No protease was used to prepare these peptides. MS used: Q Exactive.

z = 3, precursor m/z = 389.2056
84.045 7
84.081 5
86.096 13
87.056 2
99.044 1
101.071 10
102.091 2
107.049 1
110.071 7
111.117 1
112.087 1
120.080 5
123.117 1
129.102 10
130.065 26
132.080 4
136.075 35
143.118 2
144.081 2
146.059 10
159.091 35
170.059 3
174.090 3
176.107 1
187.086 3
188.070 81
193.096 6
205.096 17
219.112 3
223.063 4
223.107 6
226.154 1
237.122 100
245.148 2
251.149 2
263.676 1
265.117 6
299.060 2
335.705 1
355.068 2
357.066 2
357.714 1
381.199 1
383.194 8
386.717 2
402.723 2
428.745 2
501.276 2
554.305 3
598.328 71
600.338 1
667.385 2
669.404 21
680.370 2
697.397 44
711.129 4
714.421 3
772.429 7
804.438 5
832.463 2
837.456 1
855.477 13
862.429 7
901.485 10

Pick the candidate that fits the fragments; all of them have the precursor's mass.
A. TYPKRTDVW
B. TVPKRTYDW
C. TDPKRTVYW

Answer: A, TYPKRTDVW. Ion matches (b and y): 6 for A, 1 for B and 2 for C.

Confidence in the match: 0.98
Interpreted peaks: {"K-17 immonium": 84.081, "R-17 immonium": 112.087, "Y immonium": 136.075, "W immonium": 159.091, "y1-18": 187.086, "y1": 205.096, "a2": 237.122, "b2": 265.117, "parent-18^3": 383.194, "y6^2": 402.723, "KRTD internal": 501.276, "PKRTD internal": 598.328, "PKRTDV internal": 697.397, "y6": 804.438, "b7": 862.429, "y7": 901.485}